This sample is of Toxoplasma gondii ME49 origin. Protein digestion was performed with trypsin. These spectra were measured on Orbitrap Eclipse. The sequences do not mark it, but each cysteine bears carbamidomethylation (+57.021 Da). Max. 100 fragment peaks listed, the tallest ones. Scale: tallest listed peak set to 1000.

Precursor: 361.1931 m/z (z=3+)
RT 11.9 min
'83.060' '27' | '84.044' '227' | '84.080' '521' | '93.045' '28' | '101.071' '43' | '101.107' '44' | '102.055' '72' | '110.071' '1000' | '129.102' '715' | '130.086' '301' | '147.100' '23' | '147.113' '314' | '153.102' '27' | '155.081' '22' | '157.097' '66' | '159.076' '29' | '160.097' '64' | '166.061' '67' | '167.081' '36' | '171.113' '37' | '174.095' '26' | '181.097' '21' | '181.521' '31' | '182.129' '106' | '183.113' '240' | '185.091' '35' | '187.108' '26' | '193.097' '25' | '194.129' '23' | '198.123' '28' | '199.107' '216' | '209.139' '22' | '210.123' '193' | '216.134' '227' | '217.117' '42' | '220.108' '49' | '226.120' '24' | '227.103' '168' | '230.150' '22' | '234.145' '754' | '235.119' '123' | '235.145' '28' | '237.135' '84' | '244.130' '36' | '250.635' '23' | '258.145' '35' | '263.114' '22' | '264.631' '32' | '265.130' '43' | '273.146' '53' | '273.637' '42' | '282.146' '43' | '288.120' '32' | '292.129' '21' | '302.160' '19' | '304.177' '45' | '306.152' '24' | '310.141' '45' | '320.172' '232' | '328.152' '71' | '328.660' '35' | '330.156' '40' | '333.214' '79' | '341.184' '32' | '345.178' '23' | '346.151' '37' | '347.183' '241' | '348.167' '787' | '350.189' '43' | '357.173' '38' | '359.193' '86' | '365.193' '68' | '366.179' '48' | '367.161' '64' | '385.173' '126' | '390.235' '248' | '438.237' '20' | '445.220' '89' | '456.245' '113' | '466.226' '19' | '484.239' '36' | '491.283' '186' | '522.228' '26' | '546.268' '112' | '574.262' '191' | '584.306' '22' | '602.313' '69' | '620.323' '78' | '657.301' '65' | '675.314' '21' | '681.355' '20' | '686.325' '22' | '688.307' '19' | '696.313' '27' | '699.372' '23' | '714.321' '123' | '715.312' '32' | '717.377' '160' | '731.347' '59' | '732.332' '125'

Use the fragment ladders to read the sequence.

Precursor neutral mass is 1080.557 Da (m/z 361.1931, charge state 3+).

y-ion ladder, read starting at the C-terminus, from H2O plus a proton (19.018):
y1 147.113: +128.095 = K
y2 234.145: +87.032 = S
y3 333.214: +99.069 = V
y4 390.235: +57.021 = G
y5 491.283: +101.048 = T
y6 620.323: +129.040 = E
y7 717.377: +97.054 = P
Going from the last y ion to the whole peptide (MH+): 364.19 = a gap, left open

That gives [364.19 Da]PETGVSK; these steps do not settle the rest.

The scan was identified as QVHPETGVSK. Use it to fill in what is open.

QVH weighs 364.186, for the gap of 364.19.
Calculated mass 1080.556 Da; observed 1080.557 Da.

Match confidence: high
Ions assigned:
Imm-E-H2O	84.044
Imm-K-NH3	84.080
a_1	101.071
Imm-K	101.107
Imm-E	102.055
Imm-H	110.071
y_1-H2O	129.102
y_1-NH3	130.086
y_1	147.113
GV internal	157.097
TG internal	159.076
b_3-H2O^2+	174.095
y_4-NH3^2+	187.108
PE-CO internal	199.107
VH-CO internal	209.139
b_2-H2O	210.123
y_2-H2O	216.134
y_2-NH3	217.117
GVS-H2O internal	226.120
PE internal	227.103
y_2	234.145
HP internal	235.119
VH internal	237.135
GVS internal	244.130
TGV internal	258.145
ETG internal	288.120
PET-H2O internal	310.141
PET internal	328.152
y_3	333.214
TGVS internal	345.178
b_3-H2O	347.183
b_3-NH3	348.167
y_7-H2O^2+	350.189
y_7^2+	359.193
b_3	365.193
b_7-H2O^2+	366.179
PETG internal	385.173
y_4	390.235
b_4-NH3	445.220
PETGV internal	484.239
y_5	491.283
b_5-NH3	574.262
y_6-H2O	602.313
y_6	620.323
b_6-NH3	675.314
y_7-H2O	699.372
y_7	717.377
b_7-H2O	731.347
b_7-NH3	732.332